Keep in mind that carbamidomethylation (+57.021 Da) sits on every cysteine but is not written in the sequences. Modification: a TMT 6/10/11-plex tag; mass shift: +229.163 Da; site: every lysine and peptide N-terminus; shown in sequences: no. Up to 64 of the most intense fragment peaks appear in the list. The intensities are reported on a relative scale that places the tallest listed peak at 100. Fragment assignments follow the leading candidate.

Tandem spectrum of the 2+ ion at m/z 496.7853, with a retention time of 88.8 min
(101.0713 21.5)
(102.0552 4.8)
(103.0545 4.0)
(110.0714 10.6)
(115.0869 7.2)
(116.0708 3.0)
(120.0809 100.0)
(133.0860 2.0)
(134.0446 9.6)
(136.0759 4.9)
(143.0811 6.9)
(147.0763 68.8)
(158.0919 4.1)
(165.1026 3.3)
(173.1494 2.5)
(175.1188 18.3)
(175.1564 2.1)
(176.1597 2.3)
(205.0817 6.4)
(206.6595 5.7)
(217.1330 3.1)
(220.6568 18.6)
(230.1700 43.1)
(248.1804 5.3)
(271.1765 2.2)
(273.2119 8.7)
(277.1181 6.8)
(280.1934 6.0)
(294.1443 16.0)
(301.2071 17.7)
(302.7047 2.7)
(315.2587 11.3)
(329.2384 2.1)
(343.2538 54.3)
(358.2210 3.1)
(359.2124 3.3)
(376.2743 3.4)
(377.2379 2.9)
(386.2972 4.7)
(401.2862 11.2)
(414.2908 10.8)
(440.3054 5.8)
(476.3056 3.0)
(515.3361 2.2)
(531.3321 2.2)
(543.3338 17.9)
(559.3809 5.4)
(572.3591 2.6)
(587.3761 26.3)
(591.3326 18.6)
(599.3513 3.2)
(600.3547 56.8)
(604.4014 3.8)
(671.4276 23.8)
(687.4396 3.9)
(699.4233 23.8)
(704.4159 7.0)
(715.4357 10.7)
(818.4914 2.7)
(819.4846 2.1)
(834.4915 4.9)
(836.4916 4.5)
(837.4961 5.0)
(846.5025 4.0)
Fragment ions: y1 at 147.0763; y2 at 294.1443; b1 at 301.2071; b2 at 414.2908; b3 at 543.3338; b4 at 600.3547; b5 at 699.4233; y2-NH3 at 277.1181; a1 at 273.2119; a2 at 386.2972; a3 at 515.3361; a4 at 572.3591; a5 at 671.4276; immonium Q at 101.0713; immonium E at 102.0552; immonium F at 120.0809; whole tag at 230.1700
Likeliest peptide: ALEGVFQ (very high, 98%)
Mods: only the fixed ones | Chemical formula: C43[13C]4H74N9[15N]O13 | Mass error: +1.9 ppm | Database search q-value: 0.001 | Termini: one end was not made by the enzyme | Order not fixed by the main ion series: none

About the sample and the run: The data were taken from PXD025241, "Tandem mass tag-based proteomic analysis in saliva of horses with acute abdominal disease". Source organism: Equus caballus. Enzyme used for proteolysis: trypsin. Acquisition instrument: Q Exactive Plus.